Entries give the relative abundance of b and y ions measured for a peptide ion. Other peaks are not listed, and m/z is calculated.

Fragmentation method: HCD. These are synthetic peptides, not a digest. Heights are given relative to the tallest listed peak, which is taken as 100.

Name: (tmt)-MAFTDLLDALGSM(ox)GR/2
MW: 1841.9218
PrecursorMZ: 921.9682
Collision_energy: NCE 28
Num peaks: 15
361.211 38 b1
432.248 38 b2
523.229 12 y5
579.316 25 b3
707.350 100 y7
795.391 88 b5
822.377 12 y8
908.475 25 b6
1021.559 12 b7
1048.546 38 y10
1136.586 100 b8
1207.623 25 b9
1320.707 25 b10
1411.689 12 y13
1482.726 12 y14

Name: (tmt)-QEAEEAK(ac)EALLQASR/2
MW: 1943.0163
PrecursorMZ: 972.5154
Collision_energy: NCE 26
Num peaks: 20
175.119 35 y1
262.151 15 y2
333.188 21 y3
358.229 83 b1
461.247 27 y4
487.271 100 b2
529.272 18 b7++
558.308 54 b3
574.331 27 y5
593.793 29 b8++
629.312 41 b9++
687.351 46 b4
758.452 48 y7
816.394 59 b5
887.431 65 b6
1128.637 53 y10
1186.579 42 b8
1370.700 33 b10
1457.759 33 y13
1586.802 30 y14

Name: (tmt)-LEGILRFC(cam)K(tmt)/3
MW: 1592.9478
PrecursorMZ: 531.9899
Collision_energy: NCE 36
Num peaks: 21
268.657 10 y2++
342.191 13 y3++
343.254 28 b1
376.276 50 y1
420.242 7 y4++
456.297 36 b6++
472.297 33 b2
476.784 6 y5++
529.318 53 b3
529.832 3 b7++
533.326 4 y6++
536.306 61 y2
561.836 67 y7++
609.847 6 b8++
626.358 44 y8++
642.402 90 b4
683.375 100 y3
755.486 22 b5
839.476 1 y4
952.560 1 y5
1251.708 1 y8

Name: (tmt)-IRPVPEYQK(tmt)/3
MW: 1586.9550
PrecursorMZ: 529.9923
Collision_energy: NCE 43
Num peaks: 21
250.181 20 b2++
298.708 13 b3++
343.254 38 b1
348.242 16 b4++
376.276 100 y1
396.768 13 b5++
461.290 57 b6++
499.355 17 b2
504.334 68 y2
542.821 13 b7++
596.408 6 b3
606.851 10 b8++
623.361 4 y8++
695.477 14 b4
796.440 26 y4
893.493 42 y5
921.572 32 b6
992.561 1 y6
1084.635 7 b7
1089.614 9 y7
1212.694 3 b8

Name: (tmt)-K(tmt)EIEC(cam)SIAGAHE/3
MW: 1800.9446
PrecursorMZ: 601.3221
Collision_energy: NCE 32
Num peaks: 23
148.060 4 y1
285.119 58 y2
294.218 2 b1++
356.156 6 y3
358.739 14 b2++
413.178 7 y4
415.281 7 b3++
479.802 12 b4++
484.215 6 y5
559.818 16 b5++
587.428 1 b1
603.334 70 b6++
659.876 44 b7++
684.331 1 y7
695.394 45 b8++
716.471 1 b2
723.905 100 b9++
759.424 51 b10++
829.555 1 b3
844.362 1 y8
958.597 1 b4
973.404 1 y9
1205.660 1 b6

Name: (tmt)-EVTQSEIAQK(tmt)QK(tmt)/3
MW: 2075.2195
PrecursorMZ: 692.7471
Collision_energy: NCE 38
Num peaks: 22
359.213 89 b1
376.276 78 y1
431.300 22 y3++
458.281 55 b2
495.329 30 y4++
504.334 58 y2
530.848 41 y5++
559.329 31 b3
587.390 45 y6++
687.387 100 b4
695.427 37 y8++
759.456 15 y9++
774.419 20 b5
786.953 28 b10++
809.980 48 y10++
850.983 21 b11++
859.514 46 y11++
861.592 26 y3
903.462 53 b6
989.651 18 y4
1016.546 21 b7
1060.688 29 y5

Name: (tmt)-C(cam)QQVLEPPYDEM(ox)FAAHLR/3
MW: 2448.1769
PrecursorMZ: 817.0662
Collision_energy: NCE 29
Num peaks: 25
175.119 9 y1
288.203 5 y2
390.201 6 b1
425.262 8 y3
496.299 9 y4
518.259 11 b2
553.258 1 y9++
567.336 9 y5
634.790 2 y10++
646.318 53 b3
683.316 14 y11++
714.405 12 y6
731.843 76 y12++
745.386 70 b4
858.471 46 b5
861.440 5 y7
902.440 2 y15++
987.513 100 b6
990.483 9 y8
1084.566 2 b7
1105.510 10 y9
1268.573 6 y10
1365.626 16 y11
1462.678 20 y12
1591.721 2 y13

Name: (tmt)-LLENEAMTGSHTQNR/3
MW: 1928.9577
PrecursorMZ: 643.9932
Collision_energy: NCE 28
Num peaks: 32
175.119 19 y1
289.162 16 y2
328.167 44 y5++
343.254 18 b1
371.683 20 y6++
400.194 46 y7++
417.220 31 y3
450.718 65 y8++
456.338 36 b2
516.238 36 y9++
518.268 80 y4
551.757 27 y10++
585.381 61 b3
616.278 6 y11++
655.327 53 y5
673.299 4 y12++
699.424 71 b4
706.856 9 b11++
742.359 29 y6
757.380 6 b12++
794.363 2 y14++
799.381 95 y7
821.409 4 b13++
828.466 79 b5
878.430 4 b14++
899.504 100 b6
1030.544 25 b7
1031.469 42 y9
1102.506 11 y10
1131.592 4 b8
1188.613 5 b9
1275.645 7 b10

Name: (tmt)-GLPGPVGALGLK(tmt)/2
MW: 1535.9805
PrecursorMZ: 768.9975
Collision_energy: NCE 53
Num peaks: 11
287.192 100 b1
376.276 16 y1
400.276 25 b2
489.360 4 y2
497.328 2 b3
546.381 7 y3
554.350 7 b4
659.465 3 y4
730.502 1 y5
787.524 2 y6
807.493 1 b7

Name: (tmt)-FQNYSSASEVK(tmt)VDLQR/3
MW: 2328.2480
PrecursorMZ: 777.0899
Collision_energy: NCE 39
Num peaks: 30
175.119 53 y1
303.178 6 y2
377.239 32 b1
416.262 100 y3
494.311 5 y6++
505.297 26 b2
531.289 13 y4
543.845 14 y7++
608.367 3 y8++
619.340 36 b3
630.357 11 y5
651.883 5 y9++
730.917 6 y11++
774.433 7 y12++
782.403 19 b4
850.456 15 b11++
855.965 6 y13++
869.435 10 b5
899.991 3 b12++
912.986 6 y14++
956.468 7 b6
957.504 46 b13++
977.016 6 y15++
987.615 5 y6
1027.505 4 b7
1078.075 13 b15++
1243.579 7 b9
1302.758 5 y9
1342.648 4 b10
1373.795 3 y10

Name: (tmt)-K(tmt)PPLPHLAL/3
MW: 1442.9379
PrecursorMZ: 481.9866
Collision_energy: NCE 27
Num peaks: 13
132.102 3 y1
203.139 9 y2
294.218 12 b1++
316.223 4 y3
342.744 3 b2++
447.812 87 b4++
496.339 14 b5++
550.335 3 y5
564.868 100 b6++
587.428 1 b1
621.410 7 b7++
656.929 3 b8++
857.524 3 y8